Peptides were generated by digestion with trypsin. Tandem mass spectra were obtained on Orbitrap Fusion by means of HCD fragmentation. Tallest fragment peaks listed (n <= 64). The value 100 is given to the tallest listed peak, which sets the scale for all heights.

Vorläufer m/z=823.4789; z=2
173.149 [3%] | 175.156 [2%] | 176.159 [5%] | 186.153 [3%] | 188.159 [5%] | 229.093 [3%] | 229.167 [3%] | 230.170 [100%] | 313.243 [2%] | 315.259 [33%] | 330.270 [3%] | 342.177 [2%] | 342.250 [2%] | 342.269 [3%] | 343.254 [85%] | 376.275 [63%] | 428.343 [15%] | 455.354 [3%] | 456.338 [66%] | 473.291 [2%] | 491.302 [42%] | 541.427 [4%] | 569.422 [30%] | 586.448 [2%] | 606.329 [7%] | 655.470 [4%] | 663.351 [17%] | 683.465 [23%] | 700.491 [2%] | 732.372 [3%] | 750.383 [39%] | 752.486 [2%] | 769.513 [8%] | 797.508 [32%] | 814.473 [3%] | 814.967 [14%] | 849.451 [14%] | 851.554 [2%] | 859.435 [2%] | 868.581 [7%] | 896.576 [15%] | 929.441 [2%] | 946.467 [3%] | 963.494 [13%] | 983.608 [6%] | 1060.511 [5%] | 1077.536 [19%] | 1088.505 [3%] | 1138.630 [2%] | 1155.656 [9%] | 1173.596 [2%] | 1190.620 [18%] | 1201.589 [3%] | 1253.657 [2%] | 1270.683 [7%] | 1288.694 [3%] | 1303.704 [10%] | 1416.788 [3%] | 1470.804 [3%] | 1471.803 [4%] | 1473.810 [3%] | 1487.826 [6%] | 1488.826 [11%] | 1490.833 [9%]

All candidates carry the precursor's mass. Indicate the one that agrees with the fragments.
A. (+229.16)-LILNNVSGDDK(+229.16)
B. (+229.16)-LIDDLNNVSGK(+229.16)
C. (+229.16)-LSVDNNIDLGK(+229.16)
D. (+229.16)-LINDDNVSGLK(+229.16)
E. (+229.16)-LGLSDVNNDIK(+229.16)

Answer: A
Per candidate, the matched b and y ions number 19 for A, 6 for B, 4 for C, 6 for D and 5 for E.

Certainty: 0.99
Peaks accounted for: 229.093 is int. NN | 230.170 is tag ion | 315.259 is a1 | 342.177 is int. LNN | 343.254 is b1 | 376.275 is y1 | 428.343 is a2 | 456.338 is b2 | 473.291 is y2-H2O | 491.302 is y2 | 541.427 is a3 | 569.422 is b3 | 606.329 is y3 | 655.470 is a4 | 663.351 is y4 | 683.465 is b4 | 732.372 is y5-H2O | 750.383 is y5 | 769.513 is a5 | 797.508 is b5 | 814.473 is prec-H2O²⁺ | 814.967 is prec-NH3²⁺ | 849.451 is y6 | 868.581 is a6 | 896.576 is b6 | 946.467 is y7-NH3 | 963.494 is y7 | 983.608 is b7 | 1060.511 is y8-NH3 | 1077.536 is y8 | 1138.630 is b9-NH3 | 1155.656 is b9 | 1173.596 is y9-NH3 | 1190.620 is y9 | 1253.657 is b10-NH3 | 1270.683 is b10 | 1303.704 is y10